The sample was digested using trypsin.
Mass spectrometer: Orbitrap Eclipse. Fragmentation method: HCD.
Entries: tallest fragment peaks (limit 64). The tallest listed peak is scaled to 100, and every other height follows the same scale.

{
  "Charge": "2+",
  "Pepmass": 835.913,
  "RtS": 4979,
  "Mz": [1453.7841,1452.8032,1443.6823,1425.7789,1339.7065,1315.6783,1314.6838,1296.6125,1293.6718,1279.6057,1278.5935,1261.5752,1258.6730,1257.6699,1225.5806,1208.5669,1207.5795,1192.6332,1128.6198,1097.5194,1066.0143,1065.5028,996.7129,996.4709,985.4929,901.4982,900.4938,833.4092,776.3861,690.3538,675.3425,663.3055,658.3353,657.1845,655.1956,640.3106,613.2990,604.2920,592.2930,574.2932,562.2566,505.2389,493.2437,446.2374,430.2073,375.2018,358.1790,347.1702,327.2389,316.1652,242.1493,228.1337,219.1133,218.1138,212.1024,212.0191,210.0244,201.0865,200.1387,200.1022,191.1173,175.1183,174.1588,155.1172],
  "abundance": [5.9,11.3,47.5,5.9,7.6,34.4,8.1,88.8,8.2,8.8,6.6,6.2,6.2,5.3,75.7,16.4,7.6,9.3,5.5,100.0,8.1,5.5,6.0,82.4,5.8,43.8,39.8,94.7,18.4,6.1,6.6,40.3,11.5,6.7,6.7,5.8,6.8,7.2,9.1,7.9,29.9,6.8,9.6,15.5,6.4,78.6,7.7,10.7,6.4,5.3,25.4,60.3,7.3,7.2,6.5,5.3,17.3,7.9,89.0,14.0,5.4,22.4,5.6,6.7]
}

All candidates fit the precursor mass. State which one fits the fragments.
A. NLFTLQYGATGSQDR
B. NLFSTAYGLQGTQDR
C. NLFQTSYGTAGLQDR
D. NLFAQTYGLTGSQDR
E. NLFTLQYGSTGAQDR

Best fit: D

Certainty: 99%
Peak labels: 175.1183 y1, 191.1173 int FA-28, 200.1022 int AQ, 200.1387 a2, 219.1133 int FA, 228.1337 b2, 347.1702 int FAQ, 358.1790 b3-17, 375.2018 b3, 446.2374 b4, 505.2389 y4, 562.2566 y5, 574.2932 b5, 604.2920 y11-18(2+), 613.2990 y11(2+), 663.3055 y6, 675.3425 b6, 776.3861 y7, 833.4092 y8, 996.4709 y9, 1097.5194 y10, 1225.5806 y11, 1278.5935 y12-18, 1279.6057 y12-18 iso1, 1296.6125 y12, 1443.6823 y13